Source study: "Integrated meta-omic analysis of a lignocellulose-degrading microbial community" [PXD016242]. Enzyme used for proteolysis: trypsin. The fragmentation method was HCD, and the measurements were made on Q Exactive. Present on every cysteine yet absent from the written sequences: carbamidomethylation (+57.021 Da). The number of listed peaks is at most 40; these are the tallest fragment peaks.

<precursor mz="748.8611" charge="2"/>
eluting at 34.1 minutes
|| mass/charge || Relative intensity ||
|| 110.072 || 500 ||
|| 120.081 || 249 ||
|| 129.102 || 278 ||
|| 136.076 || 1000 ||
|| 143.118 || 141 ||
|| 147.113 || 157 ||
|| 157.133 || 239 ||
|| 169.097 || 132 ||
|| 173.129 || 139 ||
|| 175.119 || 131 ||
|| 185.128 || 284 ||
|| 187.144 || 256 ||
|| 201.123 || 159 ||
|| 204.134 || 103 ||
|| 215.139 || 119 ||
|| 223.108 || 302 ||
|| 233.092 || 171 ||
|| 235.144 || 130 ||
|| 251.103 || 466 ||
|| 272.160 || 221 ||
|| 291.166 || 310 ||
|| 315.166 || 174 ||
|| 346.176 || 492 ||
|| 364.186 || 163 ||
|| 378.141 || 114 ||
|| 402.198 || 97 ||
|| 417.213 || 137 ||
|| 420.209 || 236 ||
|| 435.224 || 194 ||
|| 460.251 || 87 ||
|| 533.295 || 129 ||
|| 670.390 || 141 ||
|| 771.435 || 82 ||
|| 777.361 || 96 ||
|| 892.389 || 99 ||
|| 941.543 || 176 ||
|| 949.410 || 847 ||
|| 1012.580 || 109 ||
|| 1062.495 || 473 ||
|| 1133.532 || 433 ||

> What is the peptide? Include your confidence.
YSIALGDDEIESGK
Chance of being right: 0.99

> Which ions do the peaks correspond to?
y1-H2O 129.102
Imm-Y 136.076
y1 147.113
internal-IA-CO 157.133
internal-SI-CO 173.129
internal-IA 185.128
internal-SI 201.123
y2 204.134
a2 223.108
b2-H2O 233.092
b2 251.103
internal-SIA 272.160
y3 291.166
b3-H2O 346.176
b3 364.186
y4-H2O 402.198
b4-H2O 417.213
y4 420.209
b4 435.224
y5 533.295
y7 777.361
y8 892.389
y9 949.410
y10 1062.495
y11 1133.532